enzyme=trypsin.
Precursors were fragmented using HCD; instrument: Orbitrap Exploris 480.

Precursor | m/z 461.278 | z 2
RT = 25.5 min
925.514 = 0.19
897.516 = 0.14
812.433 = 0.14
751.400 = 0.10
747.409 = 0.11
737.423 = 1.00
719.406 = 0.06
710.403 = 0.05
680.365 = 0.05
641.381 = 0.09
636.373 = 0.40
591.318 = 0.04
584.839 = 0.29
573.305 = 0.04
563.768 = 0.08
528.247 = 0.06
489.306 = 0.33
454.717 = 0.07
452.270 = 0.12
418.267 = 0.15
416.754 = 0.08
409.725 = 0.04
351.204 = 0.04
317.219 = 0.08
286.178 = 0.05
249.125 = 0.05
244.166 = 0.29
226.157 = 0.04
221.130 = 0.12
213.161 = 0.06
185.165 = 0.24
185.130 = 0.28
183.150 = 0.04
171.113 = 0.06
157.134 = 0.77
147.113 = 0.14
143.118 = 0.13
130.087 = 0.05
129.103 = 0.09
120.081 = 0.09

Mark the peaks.
147.113 = y1 | 317.219 = y3 | 418.267 = y4 | 489.306 = y5 | 636.373 = y6 | 737.423 = y7 | 185.130 = b2 | 286.178 = b3 | 129.103 = y1-H2O | 130.087 = y1-NH3 | 719.406 = y7-H2O | 416.754 = y8-H2O²⁺ | 157.134 = a2 | 452.270 = p-H2O²⁺ | 143.118 = int(GI-CO) | 171.113 = int(GI) | 221.130 = int(TF-CO) | 249.125 = int(TF) | 120.081 = immonium F

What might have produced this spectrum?
ALTFATGIK (99%)

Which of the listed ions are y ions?
y1, y3, y4, y5, y6 and y7.

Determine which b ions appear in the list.
b2 and b3.

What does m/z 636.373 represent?
That peak, m/z 636.373, is y6: the last 6 residues (FATGIK), charge 1+.